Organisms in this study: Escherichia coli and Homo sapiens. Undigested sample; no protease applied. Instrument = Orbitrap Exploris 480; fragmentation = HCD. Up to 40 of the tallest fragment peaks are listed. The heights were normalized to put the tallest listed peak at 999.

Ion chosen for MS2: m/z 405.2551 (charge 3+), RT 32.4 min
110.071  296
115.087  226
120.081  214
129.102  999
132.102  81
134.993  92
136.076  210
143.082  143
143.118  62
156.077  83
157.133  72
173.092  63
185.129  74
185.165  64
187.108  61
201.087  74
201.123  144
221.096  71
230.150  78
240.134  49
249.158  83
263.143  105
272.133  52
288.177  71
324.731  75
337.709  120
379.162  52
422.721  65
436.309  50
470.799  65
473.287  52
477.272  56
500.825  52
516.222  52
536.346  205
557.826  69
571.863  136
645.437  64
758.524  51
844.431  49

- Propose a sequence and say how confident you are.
  AAAELLKKEKI
Estimated probability: 99%

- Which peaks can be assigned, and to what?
  a2 = 115.087; y1 = 132.102; b2 = 143.082; y7²⁺ = 436.309; y8²⁺ = 500.825; y9²⁺ = 536.346; y10²⁺ = 571.863; y5 = 645.437; y6 = 758.524

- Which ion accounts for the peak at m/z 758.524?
  The annotation at m/z 758.524 is y6, which stands for the last 6 residues (LKKEKI), charge 1+.